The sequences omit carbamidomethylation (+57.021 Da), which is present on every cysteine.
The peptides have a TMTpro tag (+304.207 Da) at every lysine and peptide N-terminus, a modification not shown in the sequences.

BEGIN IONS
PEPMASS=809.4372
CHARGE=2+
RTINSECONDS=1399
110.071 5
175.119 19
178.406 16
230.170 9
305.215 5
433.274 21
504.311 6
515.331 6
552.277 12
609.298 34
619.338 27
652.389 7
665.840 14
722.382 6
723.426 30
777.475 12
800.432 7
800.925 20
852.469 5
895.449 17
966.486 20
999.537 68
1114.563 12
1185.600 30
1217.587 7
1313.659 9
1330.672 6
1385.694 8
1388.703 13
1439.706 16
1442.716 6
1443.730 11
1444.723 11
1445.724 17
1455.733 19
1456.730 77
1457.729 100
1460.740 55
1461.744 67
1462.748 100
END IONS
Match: QADFEAHNILR [very strong]
Molecular formula: C65[13C]7H113N19[15N]2O21; Calculated monoisotopic mass: 1616.8595 Da; Error: +0.2 ppm; Protein match: GMP synthase [glutamine-hydrolyzing] (GMPS, P49915); Position in protein: 590-600; Organism: Homo sapiens; Neutral mass: 1616.860 Da; Order taken from the database: none
Labelled peaks: 999.537 (y8), 609.298 (b8++), 1185.600 (y10), 723.426 (y6), 619.338 (b3), 433.274 (b1), 800.925 (prec-NH3++), 966.486 (b6), 175.119 (y1), 895.449 (b5), 665.840 (b9++), 1114.563 (y9), 552.277 (b7++), 652.389 (y5), 800.432 (prec-H2O++), 1217.587 (b8), 504.311 (b2), 515.331 (y4), 1330.672 (b9), 722.382 (b10++), 305.215 (tag ion), 852.469 (y7), 110.071 (immonium H)

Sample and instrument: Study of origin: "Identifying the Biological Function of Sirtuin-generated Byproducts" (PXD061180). Sample from Homo sapiens. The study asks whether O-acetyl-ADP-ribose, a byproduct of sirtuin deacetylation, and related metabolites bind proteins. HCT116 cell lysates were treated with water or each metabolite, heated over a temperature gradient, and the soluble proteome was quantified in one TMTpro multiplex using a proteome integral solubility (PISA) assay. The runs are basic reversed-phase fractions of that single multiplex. Cleaved with trypsin. How were the spectra acquired? On Orbitrap Fusion Lumos, using HCD.